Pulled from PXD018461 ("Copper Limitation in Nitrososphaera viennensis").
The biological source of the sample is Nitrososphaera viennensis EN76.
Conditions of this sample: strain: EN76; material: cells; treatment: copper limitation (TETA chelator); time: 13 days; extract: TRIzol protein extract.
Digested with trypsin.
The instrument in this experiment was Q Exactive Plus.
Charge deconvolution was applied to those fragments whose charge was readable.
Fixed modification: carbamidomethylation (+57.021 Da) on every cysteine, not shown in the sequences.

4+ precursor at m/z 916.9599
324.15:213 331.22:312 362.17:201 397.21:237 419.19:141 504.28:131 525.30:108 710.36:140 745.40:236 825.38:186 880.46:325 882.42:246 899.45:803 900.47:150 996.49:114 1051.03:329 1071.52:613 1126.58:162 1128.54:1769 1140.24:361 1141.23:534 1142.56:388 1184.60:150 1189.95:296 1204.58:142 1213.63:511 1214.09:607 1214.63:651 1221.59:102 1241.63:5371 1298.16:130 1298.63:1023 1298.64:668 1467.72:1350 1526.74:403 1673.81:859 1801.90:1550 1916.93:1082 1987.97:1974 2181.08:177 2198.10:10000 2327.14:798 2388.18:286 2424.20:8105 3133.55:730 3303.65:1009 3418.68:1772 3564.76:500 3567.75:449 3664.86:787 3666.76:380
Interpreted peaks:
m/z 331.22: y2
m/z 899.45: y7
m/z 1298.63: y11
m/z 1526.74: y13
m/z 1673.81: y14
m/z 1801.90: y15
m/z 1916.93: y16
m/z 1987.97: y17
m/z 1051.03: y18(2+)
m/z 2198.10: y19
m/z 2327.14: y20
m/z 2424.20: y21
m/z 3133.55: y28
m/z 3303.65: y30
m/z 3418.68: y31
m/z 362.17: b3
m/z 419.19: b4
m/z 745.40: b7
m/z 1071.52: b10
m/z 1128.54: b11
m/z 1241.63: b12
m/z 1467.72: b14
m/z 2181.08: y19-17
m/z 1213.63: a12
m/z 324.15: internal PEP
m/z 397.21: internal GLPE
m/z 504.28: internal DKFL
m/z 525.30: internal PIADK
m/z 1214.63: a12+i
Sequences that fit:
1. VFDGLGRPNDGLPEPIADKFLDVNGEPMNPERR, confident
Modified residues: none; Molecular formula: C160H250N46O51S; From protein: A-type ATP synthase subunit B (atpB, A0A060HSU8); Position in protein: 94-126; Precursor neutral mass: 3663.810 Da